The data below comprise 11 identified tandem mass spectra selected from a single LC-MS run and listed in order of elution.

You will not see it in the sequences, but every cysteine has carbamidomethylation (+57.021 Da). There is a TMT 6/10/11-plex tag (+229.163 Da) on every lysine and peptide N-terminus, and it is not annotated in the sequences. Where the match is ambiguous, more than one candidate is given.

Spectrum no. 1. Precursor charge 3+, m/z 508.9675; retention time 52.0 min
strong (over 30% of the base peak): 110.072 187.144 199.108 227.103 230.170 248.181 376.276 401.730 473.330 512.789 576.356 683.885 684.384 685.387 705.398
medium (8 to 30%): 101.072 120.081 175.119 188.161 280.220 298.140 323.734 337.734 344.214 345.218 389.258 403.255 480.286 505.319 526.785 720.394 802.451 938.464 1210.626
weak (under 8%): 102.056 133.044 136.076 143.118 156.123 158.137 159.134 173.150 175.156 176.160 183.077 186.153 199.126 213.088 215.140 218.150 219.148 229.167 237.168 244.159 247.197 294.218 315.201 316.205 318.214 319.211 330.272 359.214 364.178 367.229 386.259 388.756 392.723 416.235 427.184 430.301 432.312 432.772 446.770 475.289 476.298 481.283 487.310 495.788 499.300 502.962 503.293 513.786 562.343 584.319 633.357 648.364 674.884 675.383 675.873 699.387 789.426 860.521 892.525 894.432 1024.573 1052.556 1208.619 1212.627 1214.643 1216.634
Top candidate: KSMSCPK
Match probability: 90%
Precursor error: +2.2 ppm | From protein: C4a anaphylatoxin (A0ABI7YU38)
Ions assigned:
- 133.044: imm. C(cam)
- 230.170: intact tag
- 237.168: y2 2+
- 294.218: b1 2+
- 337.734: b2 2+
- 376.276: y1
- 403.255: b3 2+
- 446.770: b4 2+
- 473.330: y2
- 502.962: precursor-H2O 3+
- 503.293: precursor-NH3 3+
- 526.785: b5 2+
- 633.357: y3
- 720.394: y4
- 892.525: b4
- 938.464: y6
- 1024.573: a5
- 1052.556: b5

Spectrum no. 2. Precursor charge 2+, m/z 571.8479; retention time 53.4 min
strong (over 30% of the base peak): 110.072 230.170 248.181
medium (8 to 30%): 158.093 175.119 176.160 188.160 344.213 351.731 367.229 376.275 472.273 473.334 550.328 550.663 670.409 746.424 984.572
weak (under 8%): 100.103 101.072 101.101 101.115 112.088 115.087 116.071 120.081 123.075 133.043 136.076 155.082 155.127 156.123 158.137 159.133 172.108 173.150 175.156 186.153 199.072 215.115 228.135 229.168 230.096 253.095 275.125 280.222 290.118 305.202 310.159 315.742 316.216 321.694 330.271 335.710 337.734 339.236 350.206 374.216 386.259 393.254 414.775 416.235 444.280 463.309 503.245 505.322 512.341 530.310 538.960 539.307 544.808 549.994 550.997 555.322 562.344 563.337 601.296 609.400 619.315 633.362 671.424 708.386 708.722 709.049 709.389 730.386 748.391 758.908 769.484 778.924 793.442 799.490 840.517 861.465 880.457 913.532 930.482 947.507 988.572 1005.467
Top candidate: NQVVVAAGR
Match probability: 90%
Precursor error: +3.7 ppm | From protein: Phosphatidylinositol-glycan-specific phospholipase D (GPLD1, A0ABI7ZE68)
Ions assigned:
- 101.072: imm. Q
- 112.088: imm. R-NH3
- 158.093: y1-NH3
- 175.119: y1
- 215.115: y2-NH3
- 230.170: intact tag
- 316.216: a1
- 344.213: b1
- 374.216: y4
- 444.280: a2
- 472.273: b2
- 555.322: y6-NH3
- 563.337: precursor-NH3 2+
- 670.409: b4
- 671.424: y7
- 769.484: b5
- 799.490: y8
- 840.517: b6

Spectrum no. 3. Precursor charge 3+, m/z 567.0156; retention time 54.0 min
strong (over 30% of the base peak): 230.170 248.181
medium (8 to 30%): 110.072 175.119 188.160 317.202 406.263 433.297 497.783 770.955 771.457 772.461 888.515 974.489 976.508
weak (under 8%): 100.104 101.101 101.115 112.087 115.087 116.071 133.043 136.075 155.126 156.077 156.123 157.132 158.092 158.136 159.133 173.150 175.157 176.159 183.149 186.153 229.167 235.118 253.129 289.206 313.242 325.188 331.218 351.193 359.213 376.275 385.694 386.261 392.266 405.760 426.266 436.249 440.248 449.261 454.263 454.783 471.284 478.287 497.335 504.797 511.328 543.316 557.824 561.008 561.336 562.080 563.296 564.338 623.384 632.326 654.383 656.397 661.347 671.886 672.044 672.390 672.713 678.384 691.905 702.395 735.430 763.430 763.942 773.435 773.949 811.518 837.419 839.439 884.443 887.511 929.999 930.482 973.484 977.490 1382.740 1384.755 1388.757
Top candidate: SHKPLNMGK
Match probability: 99%
Precursor error: +1.8 ppm | From protein: C4a anaphylatoxin (A0ABI7YU38)
Ions assigned:
- 110.072: imm. H
- 230.170: intact tag
- 289.206: a1
- 317.202: b1
- 325.188: PLN internal
- 376.275: y1
- 406.263: b3 2+
- 426.266: a2
- 433.297: y2
- 436.249: b2-H2O
- 454.263: b2
- 454.783: b4 2+
- 511.328: b5 2+
- 561.008: precursor-H2O 3+
- 561.336: precursor-NH3 3+
- 564.338: y3
- 623.384: y7 2+
- 661.347: y4-NH3
- 678.384: y4
- 811.518: b3
- 888.515: y6

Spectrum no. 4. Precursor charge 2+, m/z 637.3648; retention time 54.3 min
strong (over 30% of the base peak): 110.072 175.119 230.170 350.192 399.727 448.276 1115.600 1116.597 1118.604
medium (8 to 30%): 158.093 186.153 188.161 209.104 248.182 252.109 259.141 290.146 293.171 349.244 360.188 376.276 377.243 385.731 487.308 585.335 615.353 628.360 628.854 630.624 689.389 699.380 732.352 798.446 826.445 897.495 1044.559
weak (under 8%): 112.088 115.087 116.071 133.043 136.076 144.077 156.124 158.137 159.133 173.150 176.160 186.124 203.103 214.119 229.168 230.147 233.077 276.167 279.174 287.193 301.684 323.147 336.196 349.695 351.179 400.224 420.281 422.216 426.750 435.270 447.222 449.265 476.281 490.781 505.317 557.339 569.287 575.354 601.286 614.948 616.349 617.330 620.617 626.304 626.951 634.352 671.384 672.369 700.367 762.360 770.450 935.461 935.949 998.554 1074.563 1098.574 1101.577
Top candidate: FAHNVVTTR
Match probability: 99%
Precursor error: +0.7 ppm | From protein: Inter-alpha-trypsin inhibitor heavy chain H3 (ITIH3, A0ABI8ADJ3)
Ions assigned:
- 110.072: imm. H
- 112.088: imm. R-NH3
- 158.093: y1-NH3
- 175.119: y1
- 186.124: NV-CO internal
- 203.103: TT internal
- 209.104: AH internal
- 214.119: NV internal
- 230.170: intact tag
- 252.109: HN internal
- 259.141: y2-NH3
- 276.167: y2
- 279.174: y5-H2O 2+
- 323.147: AHN internal
- 336.196: y6-H2O 2+
- 349.244: a1
- 350.192: b4 2+
- 351.179: HNV internal
- 360.188: y3-NH3
- 377.243: b1
- 399.727: b5 2+
- 420.281: a2
- 422.216: AHNV internal
- 448.276: b2
- 449.265: b6 2+
- 476.281: y4
- 490.781: b7-H2O 2+
- 557.339: a3
- 575.354: y5
- 585.335: b3
- 628.360: precursor-H2O 2+
- 628.854: precursor-NH3 2+
- 671.384: y6-H2O
- 672.369: y6-NH3
- 689.389: y6
- 699.380: b4
- 770.450: a5
- 798.446: b5
- 826.445: y7
- 897.495: y8
- 998.554: b7

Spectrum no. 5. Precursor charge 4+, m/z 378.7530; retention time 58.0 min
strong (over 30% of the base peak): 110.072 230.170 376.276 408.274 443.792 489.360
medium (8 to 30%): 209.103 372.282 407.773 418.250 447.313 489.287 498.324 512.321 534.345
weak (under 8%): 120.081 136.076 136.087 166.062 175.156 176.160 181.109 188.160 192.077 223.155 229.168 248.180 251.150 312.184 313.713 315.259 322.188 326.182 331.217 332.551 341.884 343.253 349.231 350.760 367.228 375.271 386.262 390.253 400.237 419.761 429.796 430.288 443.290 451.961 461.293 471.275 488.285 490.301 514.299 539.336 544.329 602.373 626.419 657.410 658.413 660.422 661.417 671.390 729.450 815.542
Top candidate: IKDAHLK
Match probability: 99%
Precursor error: +1.7 ppm | From protein: Complement component C9 (C9, A0ABI8A5A3)
Ions assigned:
- 110.072: imm. H
- 181.109: AH-CO internal
- 209.103: AH internal
- 223.155: HL-CO internal
- 230.170: intact tag
- 251.150: HL internal
- 313.713: y3 2+
- 315.259: a1
- 322.188: AHL internal
- 341.884: b5 3+
- 343.253: b1
- 349.231: y4 2+
- 350.760: b2 2+
- 376.276: y1
- 408.274: b3 2+
- 443.792: b4 2+
- 489.360: y2
- 512.321: b5 2+
- 544.329: KDA internal
- 626.419: y3
- 815.542: b3

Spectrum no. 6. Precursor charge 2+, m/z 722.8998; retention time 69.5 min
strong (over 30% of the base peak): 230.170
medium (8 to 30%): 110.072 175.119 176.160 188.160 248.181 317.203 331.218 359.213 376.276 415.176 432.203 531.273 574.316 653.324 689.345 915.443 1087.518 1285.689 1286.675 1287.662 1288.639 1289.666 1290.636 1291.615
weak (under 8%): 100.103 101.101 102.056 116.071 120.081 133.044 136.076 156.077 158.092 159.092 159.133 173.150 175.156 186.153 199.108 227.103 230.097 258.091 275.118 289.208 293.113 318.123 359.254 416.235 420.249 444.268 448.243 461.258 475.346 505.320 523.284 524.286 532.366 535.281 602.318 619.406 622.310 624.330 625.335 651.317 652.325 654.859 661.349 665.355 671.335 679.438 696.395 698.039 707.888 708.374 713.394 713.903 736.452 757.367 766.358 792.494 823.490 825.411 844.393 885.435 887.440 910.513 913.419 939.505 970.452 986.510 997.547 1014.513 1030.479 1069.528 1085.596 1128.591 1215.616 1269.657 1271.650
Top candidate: SMSSSGFGVK
Match probability: 99%
Precursor error: +3.7 ppm | From protein: MACPF domain-containing protein (DNER, A0ABI8A6C1)
Ions assigned:
- 120.081: imm. F
- 230.170: intact tag
- 289.208: a1
- 317.203: b1
- 359.254: y1-NH3
- 376.276: y1
- 420.249: a2
- 448.243: b2
- 475.346: y2
- 532.366: y3
- 535.281: b3
- 622.310: b4
- 679.438: y4
- 713.903: precursor-H2O 2+
- 736.452: y5
- 766.358: b6
- 823.490: y6
- 885.435: a7
- 910.513: y7
- 913.419: b7
- 970.452: b8
- 997.547: y8
- 1069.528: b9
- 1128.591: y9

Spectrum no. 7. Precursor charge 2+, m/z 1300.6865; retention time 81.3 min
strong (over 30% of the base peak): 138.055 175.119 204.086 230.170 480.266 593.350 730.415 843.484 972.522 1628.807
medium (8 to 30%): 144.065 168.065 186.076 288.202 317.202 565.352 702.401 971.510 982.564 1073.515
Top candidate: SYLHLEPVTGTVACGQIQEIR
Match probability: 90%
Precursor error: -1.8 ppm | From protein: Pregnancy zone protein-like (PZP, A0ABI7YCX2)
Ions assigned:
- 175.119: y1
- 230.170: intact tag
- 288.202: y2
- 317.202: b1
- 480.266: b2
- 565.352: a3
- 593.350: b3
- 730.415: b4
- 843.484: b5
- 972.522: b6

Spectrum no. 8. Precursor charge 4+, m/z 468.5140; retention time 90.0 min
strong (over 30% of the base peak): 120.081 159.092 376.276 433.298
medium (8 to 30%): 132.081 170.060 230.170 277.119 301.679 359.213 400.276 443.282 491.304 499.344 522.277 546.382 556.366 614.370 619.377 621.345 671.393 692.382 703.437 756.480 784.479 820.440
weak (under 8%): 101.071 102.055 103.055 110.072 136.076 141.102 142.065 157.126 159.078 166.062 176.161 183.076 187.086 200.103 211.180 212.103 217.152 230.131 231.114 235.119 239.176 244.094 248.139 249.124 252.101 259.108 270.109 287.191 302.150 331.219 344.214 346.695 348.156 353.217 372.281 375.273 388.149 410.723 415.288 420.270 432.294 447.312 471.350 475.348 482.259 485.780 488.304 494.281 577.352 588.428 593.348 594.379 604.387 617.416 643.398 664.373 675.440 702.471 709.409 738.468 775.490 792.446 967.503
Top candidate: EYVAQFEASALGK
Match probability: 99%
Precursor error: +1.4 ppm | From protein: Apolipoprotein A-I (APOA1, A0ABI7YH13)
Ions assigned:
- 101.071: imm. Q
- 102.055: imm. E
- 120.081: imm. F
- 136.076: imm. Y
- 159.078: AS internal
- 200.103: AQ internal
- 217.152: y2 2+
- 230.170: intact tag
- 249.124: FE-CO internal
- 259.108: FE-H2O internal
- 277.119: FE internal
- 331.219: a1
- 344.214: y5-NH3 2+
- 348.156: FEA internal
- 359.213: b1
- 376.276: y1
- 415.288: y2-H2O
- 433.298: y2
- 494.281: a2
- 522.277: b2
- 546.382: y3
- 593.348: a3
- 617.416: y4
- 621.345: b3
- 692.382: b4
- 775.490: y6
- 792.446: a5
- 820.440: b5
- 967.503: b6

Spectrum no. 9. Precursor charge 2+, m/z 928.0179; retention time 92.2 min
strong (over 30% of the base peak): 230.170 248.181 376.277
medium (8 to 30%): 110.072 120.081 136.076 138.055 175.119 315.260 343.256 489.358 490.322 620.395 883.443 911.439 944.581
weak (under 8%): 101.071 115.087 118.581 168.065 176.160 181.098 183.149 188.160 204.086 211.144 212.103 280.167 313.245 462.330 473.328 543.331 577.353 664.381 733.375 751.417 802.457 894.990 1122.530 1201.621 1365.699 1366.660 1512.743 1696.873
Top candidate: LFSSSCPGGIMLK
Match probability: 99%
Precursor error: +3.4 ppm | From protein: Apolipoprotein M (APOM, A0ABI7ZGX9)
Ions assigned:
- 120.081: imm. F
- 212.103: PGG internal
- 230.170: intact tag
- 315.260: a1
- 343.256: b1
- 376.277: y1
- 462.330: a2
- 489.358: y2
- 490.322: b2
- 577.353: b3
- 620.395: y3
- 664.381: b4
- 751.417: b5
- 911.439: b6
- 944.581: y7
- 1122.530: b9
- 1365.699: y11
- 1366.660: b11

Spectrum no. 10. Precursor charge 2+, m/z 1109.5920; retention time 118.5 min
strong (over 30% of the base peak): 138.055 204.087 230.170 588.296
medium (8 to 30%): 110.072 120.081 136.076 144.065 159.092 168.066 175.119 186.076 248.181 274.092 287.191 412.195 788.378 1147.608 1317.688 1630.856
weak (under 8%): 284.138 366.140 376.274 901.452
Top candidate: GWDAEIGIAPWQVMLFR
Match probability: 90%
Precursor error: +3.9 ppm | From protein: Prothrombin (F2, A0ABI7XSQ2)
Ions assigned:
- 120.081: imm. F
- 159.092: imm. W
- 175.119: y1
- 230.170: intact tag
- 287.191: b1
- 412.195: PWQ internal
- 588.296: b3
- 788.378: b5
- 901.452: b6
- 1147.608: y9
- 1630.856: y14

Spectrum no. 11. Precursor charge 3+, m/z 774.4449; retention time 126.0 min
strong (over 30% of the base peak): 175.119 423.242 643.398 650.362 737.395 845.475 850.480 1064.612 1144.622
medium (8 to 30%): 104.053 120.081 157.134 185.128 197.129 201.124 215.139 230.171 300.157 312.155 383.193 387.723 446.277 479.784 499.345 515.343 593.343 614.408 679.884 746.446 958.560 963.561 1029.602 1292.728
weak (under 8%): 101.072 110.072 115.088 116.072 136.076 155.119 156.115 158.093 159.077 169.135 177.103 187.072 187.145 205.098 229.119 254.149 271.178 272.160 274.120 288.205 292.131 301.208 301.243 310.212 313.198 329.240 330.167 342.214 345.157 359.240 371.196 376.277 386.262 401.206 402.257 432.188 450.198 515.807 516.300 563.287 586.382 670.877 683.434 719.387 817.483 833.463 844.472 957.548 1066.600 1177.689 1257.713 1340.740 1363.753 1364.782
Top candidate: VGLSGMAIADITLLSGFSALR
Match probability: 99%
Precursor error: +4.4 ppm | From protein: C4a anaphylatoxin (A0ABI7YU38)
Ions assigned:
- 104.053: imm. M
- 120.081: imm. F
- 157.134: AI-CO internal
- 158.093: y1-NH3
- 159.077: SA internal
- 175.119: y1
- 177.103: GF-CO internal
- 185.128: AI internal
- 187.072: AD internal
- 187.145: IT-CO internal
- 197.129: IT-H2O internal
- 201.124: LS internal
- 205.098: GF internal
- 215.139: IT internal
- 229.119: DI internal
- 230.171: intact tag
- 254.149: SAL-H2O internal
- 271.178: y2-NH3
- 272.160: SAL internal
- 274.120: SGF-H2O internal
- 288.205: y2
- 292.131: SGF internal
- 300.157: IAD internal
- 301.243: a1
- 312.155: DIT-H2O internal
- 329.240: b1
- 330.167: DIT internal
- 342.214: y3-NH3
- 359.240: y3
- 371.196: AIAD internal
- 386.262: b2
- 401.206: ADIT internal
- 446.277: y4
- 499.345: b3
- 586.382: b4
- 593.343: y5
- 643.398: b5
- 650.362: y6
- 719.387: y7-H2O
- 737.395: y7
- 817.483: a7
- 833.463: y8-NH3
- 845.475: b7
- 850.480: y8
- 958.560: b8
- 963.561: y9
- 1029.602: b9
- 1064.612: y10
- 1144.622: b10
- 1177.689: y11
- 1257.713: b11
- 1292.728: y12
- 1340.740: b12-H2O
- 1363.753: y13

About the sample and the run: The material is from Felis catus. Experimental condition: material: serum. The digesting enzyme was trypsin. Instrument for these spectra: Q Exactive.